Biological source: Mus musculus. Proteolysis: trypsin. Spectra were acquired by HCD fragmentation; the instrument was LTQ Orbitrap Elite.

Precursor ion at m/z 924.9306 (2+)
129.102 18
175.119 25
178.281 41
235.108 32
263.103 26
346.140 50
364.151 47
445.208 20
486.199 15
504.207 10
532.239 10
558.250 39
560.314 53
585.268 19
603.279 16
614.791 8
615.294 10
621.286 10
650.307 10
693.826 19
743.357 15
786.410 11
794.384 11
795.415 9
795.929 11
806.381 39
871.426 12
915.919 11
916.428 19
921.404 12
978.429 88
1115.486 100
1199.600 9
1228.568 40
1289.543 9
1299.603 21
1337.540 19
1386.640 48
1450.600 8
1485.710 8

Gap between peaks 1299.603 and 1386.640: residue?
Gap of 87.037 observed, consistent with residue mass 87.032 for serine (S).

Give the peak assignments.
175.119 = y1 | 235.108 = a2 | 263.103 = b2 | 346.140 = b3-H2O | 364.151 = b3 | 445.208 = b4-H2O | 532.239 = b5-H2O | 558.250 = y9++ | 560.314 = y4 | 603.279 = b6-H2O | 614.791 = y10++ | 615.294 = y10++ iso1 | 621.286 = b6 | 650.307 = y11++ | 693.826 = y12++ | 743.357 = y13++ | 806.381 = y6 | 871.426 = b8 | 915.919 = p-H2O++ | 916.428 = p-H2O++ iso1 | 921.404 = y7 | 978.429 = y8 | 1115.486 = y9 | 1228.568 = y10 | 1289.543 = b12 | 1299.603 = y11 | 1386.640 = y12 | 1485.710 = y13

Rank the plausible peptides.
DFTVSALHGDMDQKER
Estimated confidence: 99%

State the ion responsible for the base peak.
The peak at m/z 1115.486 belongs to y9, i.e. the last 9 residues (HGDMDQKER), charge 1+.

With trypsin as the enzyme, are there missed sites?
The count is 1, after K14.

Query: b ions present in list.
b2, b3, b6, b8 and b12.